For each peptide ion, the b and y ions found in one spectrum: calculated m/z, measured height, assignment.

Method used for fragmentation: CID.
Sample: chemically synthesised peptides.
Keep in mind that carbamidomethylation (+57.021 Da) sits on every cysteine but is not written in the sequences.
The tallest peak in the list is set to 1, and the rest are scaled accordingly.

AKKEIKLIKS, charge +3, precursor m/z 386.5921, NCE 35
(924.624 | 0.04) (b8)
(830.535 | 0.01) (y7)
(811.540 | 0.01) (b7)
(698.456 | 0.02) (b6)
(588.408 | 0.03) (y5)
(570.361 | 0.05) (b5)
(543.866 | 0.06) (y9^2+)
(526.863 | 0.20) (b9^2+)
(479.818 | 0.30) (y8^2+)
(462.816 | 0.13) (b8^2+)
(460.313 | 0.17) (y4)
(457.277 | 0.25) (b4)
(415.771 | 0.01) (y7^2+)
(406.274 | 0.07) (b7^2+)
(351.250 | 1.00) (y6^2+)
(349.732 | 0.16) (b6^2+)
(347.229 | 0.05) (y3)
(328.234 | 0.02) (b3)
(294.708 | 0.03) (y5^2+)
(285.684 | 0.01) (b5^2+)
(234.145 | 0.04) (y2)
(200.139 | 0.06) (b2)

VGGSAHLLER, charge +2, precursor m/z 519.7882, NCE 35
(939.501 | 0.06) (y9)
(882.479 | 0.06) (y8)
(864.457 | 0.15) (b9)
(825.458 | 0.02) (y7)
(738.426 | 0.20) (y6)
(735.415 | 0.12) (b8)
(667.389 | 0.47) (y5)
(622.331 | 0.16) (b7)
(530.330 | 0.35) (y4)
(509.247 | 0.18) (b6)
(470.254 | 1.00) (y9^2+)
(441.743 | 0.57) (y8^2+)
(432.732 | 0.08) (b9^2+)
(417.246 | 0.29) (y3)
(413.233 | 0.07) (y7^2+)
(372.188 | 0.07) (b5)
(369.716 | 0.09) (y6^2+)
(334.198 | 0.11) (y5^2+)
(311.669 | 0.01) (b7^2+)
(304.162 | 0.14) (y2)
(301.151 | 0.02) (b4)
(255.127 | 0.06) (b6^2+)
(214.119 | 0.03) (b3)
(175.119 | 0.12) (y1)
(157.097 | 0.02) (b2)

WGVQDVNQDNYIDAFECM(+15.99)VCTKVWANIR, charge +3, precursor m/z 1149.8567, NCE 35
(1900.887 | 0.03) (y15)
(1894.824 | 0.02) (b16)
(1765.782 | 0.02) (b15)
(1682.781 | 0.02) (y13)
(1637.226 | 0.02) (b27^2+)
(1631.242 | 0.04) (y27^2+)
(1618.713 | 0.03) (b14)
(1602.731 | 0.05) (y26^2+)
(1553.739 | 0.15) (y12)
(1553.197 | 0.04) (y25^2+)
(1547.676 | 0.10) (b13)
(1523.662 | 0.01) (b25^2+)
(1489.167 | 0.49) (y24^2+)
(1488.144 | 0.57) (b24^2+)
(1432.649 | 0.28) (b12)
(1431.654 | 0.37) (y23^2+)
(1395.104 | 0.02) (b23^2+)
(1393.708 | 0.01) (y11)
(1382.120 | 1.00) (y22^2+)
(1345.570 | 0.01) (b22^2+)
(1325.098 | 0.20) (y21^2+)
(1319.565 | 0.03) (b11)
(1261.069 | 0.35) (y20^2+)
(1246.672 | 0.04) (y10)
(1203.556 | 0.30) (y19^2+)
(1065.002 | 0.16) (y17^2+)
(1042.459 | 0.08) (b9)
(1008.460 | 0.31) (y16^2+)
(987.573 | 0.04) (y8)
(950.947 | 0.14) (y15^2+)
(927.432 | 0.04) (b8)
(915.428 | 0.12) (y14^2+)
(886.526 | 0.04) (y7)
(841.894 | 0.16) (y13^2+)
(799.373 | 0.04) (b7)
(777.373 | 0.08) (y12^2+)
(758.431 | 0.12) (y6)
(697.358 | 0.03) (y11^2+)
(685.330 | 0.06) (b6)
(659.362 | 0.12) (y5)
(623.840 | 0.01) (y10^2+)
(586.262 | 0.06) (b5)
(574.306 | 0.02) (y9^2+)
(473.283 | 0.05) (y4)
(471.235 | 0.04) (b4)
(443.767 | 0.01) (y7^2+)
(402.246 | 0.01) (y3)
(343.176 | 0.03) (b3)

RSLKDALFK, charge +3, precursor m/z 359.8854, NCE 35
(784.468 | 0.02) (b7)
(721.424 | 0.02) (y6)
(671.383 | 0.02) (b6)
(600.346 | 0.08) (b5)
(593.329 | 1.00) (y5)
(485.319 | 0.60) (b4)
(478.302 | 0.63) (y4)
(466.272 | 0.25) (b8^2+)
(461.274 | 0.01) (y8^2+)
(417.758 | 0.02) (y7^2+)
(407.265 | 0.53) (y3)
(392.737 | 0.16) (b7^2+)
(336.195 | 0.17) (b6^2+)
(300.677 | 0.98) (b5^2+)
(297.168 | 0.10) (y5^2+)
(294.181 | 0.40) (y2)
(244.140 | 0.27) (b2)
(243.163 | 0.10) (b4^2+)
(239.655 | 0.02) (y4^2+)
(147.594 | 0.01) (y2^2+)
(147.113 | 0.23) (y1)

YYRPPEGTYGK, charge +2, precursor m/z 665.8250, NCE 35
(1184.537 | 0.37) (b10)
(1167.579 | 0.04) (y10)
(1127.516 | 0.46) (b9)
(1004.516 | 0.17) (y9)
(964.452 | 0.25) (b8)
(863.405 | 0.10) (b7)
(848.415 | 1.00) (y8)
(806.383 | 0.48) (b6)
(751.362 | 0.03) (y7)
(677.341 | 0.02) (b5)
(654.309 | 0.03) (y6)
(592.772 | 0.28) (b10^2+)
(584.293 | 0.17) (y10^2+)
(580.288 | 0.05) (b4)
(564.261 | 0.05) (b9^2+)
(525.267 | 0.33) (y5)
(502.762 | 0.17) (y9^2+)
(483.235 | 0.68) (b3)
(468.245 | 0.06) (y4)
(432.206 | 0.03) (b7^2+)
(424.711 | 0.03) (y8^2+)
(403.695 | 0.40) (b6^2+)
(376.185 | 0.04) (y7^2+)
(367.198 | 0.14) (y3)
(339.174 | 0.01) (b5^2+)
(327.134 | 0.09) (b2)
(263.137 | 0.01) (y5^2+)
(204.134 | 0.11) (y2)

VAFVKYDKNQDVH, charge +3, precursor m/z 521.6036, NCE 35
(1018.459 | 0.02) (y8)
(951.530 | 0.02) (b8)
(823.435 | 0.04) (b7)
(740.369 | 0.01) (y6)
(732.367 | 0.18) (y12^2+)
(708.408 | 0.02) (b6)
(704.367 | 0.15) (b12^2+)
(696.849 | 1.00) (y11^2+)
(654.833 | 0.48) (b11^2+)
(623.315 | 0.22) (y10^2+)
(612.274 | 0.05) (y5)
(597.319 | 0.02) (b10^2+)
(573.781 | 0.19) (y9^2+)
(545.345 | 0.02) (b5)
(509.733 | 0.09) (y8^2+)
(498.231 | 0.04) (y4)
(476.269 | 0.03) (b8^2+)
(428.201 | 0.03) (y7^2+)
(417.250 | 0.03) (b4)
(370.172 | 0.03) (y3)
(318.181 | 0.05) (b3)
(306.640 | 0.02) (y5^2+)
(273.176 | 0.03) (b5^2+)
(255.145 | 0.21) (y2)
(171.113 | 0.04) (b2)
(156.077 | 0.09) (y1)

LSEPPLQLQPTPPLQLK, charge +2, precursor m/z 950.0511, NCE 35
(1752.990 | 0.02) (b16)
(1639.905 | 0.01) (b15)
(1569.936 | 0.02) (y14)
(1511.847 | 0.02) (b14)
(1472.884 | 0.03) (y13)
(1262.747 | 0.04) (y11)
(1204.657 | 0.12) (b11)
(1134.688 | 0.12) (y10)
(1021.604 | 0.06) (y9)
(1006.557 | 0.16) (b9)
(893.545 | 0.29) (y8)
(878.498 | 0.12) (b8)
(849.993 | 0.05) (y15^2+)
(785.472 | 1.00) (y14^2+)
(765.414 | 0.08) (b7)
(736.945 | 0.02) (y13^2+)
(695.445 | 0.18) (y6)
(637.356 | 0.02) (b6)
(598.392 | 0.01) (y5)

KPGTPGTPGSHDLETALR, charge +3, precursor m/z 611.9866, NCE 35
(1195.607 | 0.11) (y11)
(1098.554 | 0.02) (y10)
(954.500 | 0.06) (y8)
(880.452 | 0.16) (b10)
(853.429 | 0.84) (y17^2+)
(830.420 | 0.06) (b17^2+)
(817.441 | 0.57) (y7)
(804.902 | 0.24) (y16^2+)
(793.420 | 0.05) (b9)
(776.392 | 0.19) (y15^2+)
(773.878 | 0.08) (b16^2+)
(738.360 | 0.06) (b15^2+)
(725.868 | 1.00) (y14^2+)
(702.414 | 0.48) (y6)
(687.836 | 0.17) (b14^2+)
(677.341 | 0.03) (y13^2+)
(648.831 | 0.06) (y12^2+)
(639.346 | 0.17) (b7)
(623.315 | 0.10) (b13^2+)
(598.307 | 0.63) (y11^2+)
(589.330 | 0.40) (y5)
(566.773 | 0.33) (b12^2+)
(549.781 | 0.08) (y10^2+)
(538.298 | 0.03) (b6)
(521.270 | 0.08) (y9^2+)
(509.259 | 0.21) (b11^2+)
(481.277 | 0.02) (b5)
(477.754 | 0.27) (y8^2+)
(460.288 | 0.29) (y4)
(440.730 | 0.14) (b10^2+)
(409.224 | 0.02) (y7^2+)
(397.214 | 0.02) (b9^2+)
(384.224 | 0.11) (b4)
(359.240 | 0.05) (y3)
(288.203 | 0.03) (y2)
(226.155 | 0.10) (b2)

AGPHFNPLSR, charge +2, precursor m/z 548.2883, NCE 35
(967.511 | 0.01) (y8)
(921.458 | 0.05) (b9)
(870.458 | 0.30) (y7)
(834.426 | 0.06) (b8)
(733.399 | 0.75) (y6)
(624.289 | 0.14) (b6)
(586.331 | 0.44) (y5)
(512.770 | 0.25) (y9^2+)
(510.246 | 0.27) (b5)
(484.259 | 1.00) (y8^2+)
(472.288 | 0.30) (y4)
(461.233 | 0.02) (b9^2+)
(435.733 | 0.30) (y7^2+)
(375.235 | 0.01) (y3)
(363.178 | 0.13) (b4)
(361.174 | 0.01) (b7^2+)
(262.151 | 0.03) (y2)
(226.119 | 0.01) (b3)
(175.119 | 0.02) (y1)

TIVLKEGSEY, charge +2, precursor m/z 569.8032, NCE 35
(957.525 | 0.14) (b9)
(924.467 | 1.00) (y8)
(828.483 | 0.04) (b8)
(825.399 | 0.33) (y7)
(741.451 | 0.04) (b7)
(712.315 | 0.22) (y6)
(684.429 | 0.03) (b6)
(584.220 | 0.05) (y5)
(555.386 | 0.05) (b5)
(519.279 | 0.02) (y9^2+)
(479.266 | 0.11) (b9^2+)
(462.737 | 0.20) (y8^2+)
(455.177 | 0.01) (y4)
(427.292 | 0.09) (b4)
(414.745 | 0.01) (b8^2+)
(398.156 | 0.02) (y3)
(314.207 | 0.16) (b3)
(311.124 | 0.01) (y2)
(215.139 | 0.29) (b2)
(182.081 | 0.06) (y1)

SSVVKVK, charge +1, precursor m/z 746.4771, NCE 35
(659.445 | 0.01) (y6)
(600.372 | 1.00) (b6)
(572.413 | 0.08) (y5)
(501.303 | 0.16) (b5)
(473.345 | 0.07) (y4)
(374.276 | 0.11) (y3)
(373.208 | 0.26) (b4)
(274.140 | 0.12) (b3)
(246.181 | 0.02) (y2)

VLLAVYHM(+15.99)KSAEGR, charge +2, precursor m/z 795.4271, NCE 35
(1415.735 | 0.06) (b13)
(1377.694 | 0.05) (y12)
(1358.714 | 0.25) (b12)
(1264.610 | 0.16) (y11)
(1229.671 | 0.08) (b11)
(1193.573 | 0.32) (y10)
(1158.634 | 0.02) (b10)
(1094.505 | 1.00) (y9)
(1071.602 | 0.25) (b9)
(943.507 | 0.12) (b8)
(931.441 | 0.76) (y8)
(745.893 | 0.09) (y13^2+)
(708.371 | 0.10) (b13^2+)
(689.351 | 0.69) (y12^2+)
(659.413 | 0.16) (b6)
(647.347 | 0.32) (y6)
(632.809 | 0.25) (y11^2+)
(615.339 | 0.12) (b11^2+)
(597.290 | 0.11) (y10^2+)
(579.821 | 0.04) (b10^2+)
(547.756 | 0.19) (y9^2+)
(519.252 | 0.46) (y5)
(496.349 | 0.21) (b5)
(472.257 | 0.01) (b8^2+)
(466.224 | 0.08) (y8^2+)
(432.220 | 0.18) (y4)
(398.739 | 0.04) (b7^2+)
(397.281 | 0.27) (b4)
(361.183 | 0.06) (y3)
(326.244 | 0.22) (b3)
(232.140 | 0.14) (y2)

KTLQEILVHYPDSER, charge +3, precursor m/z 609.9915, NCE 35
(1115.548 | 0.03) (y9)
(1062.631 | 0.04) (b9)
(1002.464 | 0.05) (y8)
(925.572 | 0.38) (b8)
(903.396 | 0.17) (y7)
(850.436 | 0.74) (y14^2+)
(827.428 | 0.15) (b14^2+)
(826.503 | 0.10) (b7)
(799.912 | 0.37) (y13^2+)
(766.337 | 0.45) (y6)
(762.906 | 0.02) (b13^2+)
(743.370 | 0.10) (y12^2+)
(719.390 | 0.16) (b12^2+)
(713.419 | 0.07) (b6)
(679.341 | 0.09) (y11^2+)
(614.820 | 0.02) (y10^2+)
(603.273 | 1.00) (y5)
(600.335 | 0.18) (b5)
(558.278 | 0.07) (y9^2+)
(531.819 | 0.48) (b9^2+)
(506.221 | 0.05) (y4)
(501.736 | 0.06) (y8^2+)
(471.293 | 0.01) (b4)
(452.201 | 0.26) (y7^2+)
(391.194 | 0.26) (y3)
(383.672 | 0.03) (y6^2+)
(357.213 | 0.02) (b6^2+)
(343.234 | 0.03) (b3)
(302.140 | 0.03) (y5^2+)
(300.671 | 0.02) (b5^2+)
(230.150 | 0.01) (b2)
(175.119 | 0.02) (y1)

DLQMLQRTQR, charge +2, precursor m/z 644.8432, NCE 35
(1114.567 | 0.07) (b9)
(986.509 | 0.01) (b8)
(932.509 | 0.02) (y7)
(885.461 | 0.02) (b7)
(601.301 | 0.03) (b5)
(587.330 | 1.00) (y9^2+)
(560.326 | 0.01) (y4)
(557.787 | 0.01) (b9^2+)
(530.788 | 0.02) (y8^2+)
(488.217 | 0.03) (b4)
(466.758 | 0.02) (y7^2+)
(404.225 | 0.04) (y3)
(401.238 | 0.01) (y6^2+)
(357.177 | 0.05) (b3)
(303.178 | 0.01) (y2)
(229.118 | 0.02) (b2)